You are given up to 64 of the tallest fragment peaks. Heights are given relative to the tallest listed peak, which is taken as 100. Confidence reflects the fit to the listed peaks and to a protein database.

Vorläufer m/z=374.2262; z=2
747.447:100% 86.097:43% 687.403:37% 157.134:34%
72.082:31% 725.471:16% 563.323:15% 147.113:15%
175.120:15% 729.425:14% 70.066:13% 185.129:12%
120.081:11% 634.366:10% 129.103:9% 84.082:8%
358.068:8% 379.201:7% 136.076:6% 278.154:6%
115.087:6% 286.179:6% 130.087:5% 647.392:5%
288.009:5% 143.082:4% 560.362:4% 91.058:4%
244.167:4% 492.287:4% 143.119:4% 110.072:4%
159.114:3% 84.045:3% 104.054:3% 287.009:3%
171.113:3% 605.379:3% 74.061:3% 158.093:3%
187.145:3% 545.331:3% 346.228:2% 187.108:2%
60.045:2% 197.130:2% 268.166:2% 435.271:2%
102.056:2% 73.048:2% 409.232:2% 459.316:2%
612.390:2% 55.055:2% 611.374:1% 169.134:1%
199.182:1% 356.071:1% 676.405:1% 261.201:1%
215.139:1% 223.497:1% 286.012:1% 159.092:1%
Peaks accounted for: y1+ +K at 147.113, y2+ +M at 278.154, y3+ +T at 379.201, y4+ +L at 492.287, y5+ +A at 563.323, y6+ +L at 676.405, b2+ +AL at 185.129, y1-H2O+ at 129.103, y1-NH3+ at 130.087, a2+ at 157.134, parent+ at 747.447, int ALT-H2O at 268.166, int ALT at 286.179, Imm-T at 74.061, Imm-K-NH3 at 84.082, Imm-L/I at 86.097, Imm-M at 104.054
Candidates:
* ALALTMK (99%)
PTMs: none | Chemical formula: C33H62N8O9S | Intensity explained: 51% | Backbone bonds with an ion: 6 of 6 | Protein: Uncharacterized protein (SMACR_06411, A0A8S8ZEP7) | Species: Sordaria macrospora | Stretches of unproven order: none

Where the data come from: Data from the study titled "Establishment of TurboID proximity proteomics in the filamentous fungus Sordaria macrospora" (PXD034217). The sample was taken from Sordaria macrospora. Sample details: material: mycelium; medium: Sordaria Westergaard's medium with 50 nM biotin and 40 mg/L arginine; time: 4 days growth; treatment: biotin boost 10 µM, 30 min; extract: biotin affinity purification (Strep-Tactin). Proteolysis was carried out with trypsin. Instrument used: Q Exactive HF. These are deconvoluted peaks, so an ion of higher charge, the precursor included, can appear at its 1+ m/z.